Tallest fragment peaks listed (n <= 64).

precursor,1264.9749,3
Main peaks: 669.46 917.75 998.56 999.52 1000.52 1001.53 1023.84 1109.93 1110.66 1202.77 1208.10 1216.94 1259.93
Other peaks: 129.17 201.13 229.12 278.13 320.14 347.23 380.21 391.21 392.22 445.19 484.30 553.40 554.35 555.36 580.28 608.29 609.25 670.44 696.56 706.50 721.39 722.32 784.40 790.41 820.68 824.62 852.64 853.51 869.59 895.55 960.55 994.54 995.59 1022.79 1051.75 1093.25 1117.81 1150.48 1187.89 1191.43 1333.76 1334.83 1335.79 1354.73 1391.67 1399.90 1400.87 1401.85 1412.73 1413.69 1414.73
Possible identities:
1. GDFFPPERPQQLPHGLGGIGMGLGPGGQPIDANHLSK selected as M+1 (0.75)
2. GDFFPPERPQQLPHGLGGIGMGLGPGGQ(+0.98)PIDANHLSK (0.10)
Measured neutral mass: 3791.903 Da (M+1 peak)
Peak assignments (best match):
y3+ +LSK: 347.23
y4+ +H: 484.30
y6+ +AN: 669.46
y7+ +D: 784.40
y9+ +PI: 994.54
y13+: 1333.76
b3+ +GDF: 320.14
b7+: 790.41
b12+: 1412.73
b19++: 1022.79
b28++: 1399.90
y1-H2O+: 129.17
y5-H2O+: 580.28
y6+ isotope: 670.44
y9+ isotope: 995.59

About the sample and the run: The sample was sourced from Mus musculus. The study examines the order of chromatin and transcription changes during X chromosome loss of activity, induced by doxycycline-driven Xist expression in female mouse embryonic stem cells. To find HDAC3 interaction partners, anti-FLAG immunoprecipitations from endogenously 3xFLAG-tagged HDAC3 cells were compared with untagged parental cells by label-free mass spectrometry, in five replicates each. Proteins were subjected to digestion with trypsin. Run on Orbitrap Fusion, fragmented with HCD. Fragments were measured at unit resolution, so match them within 0.5 m/z.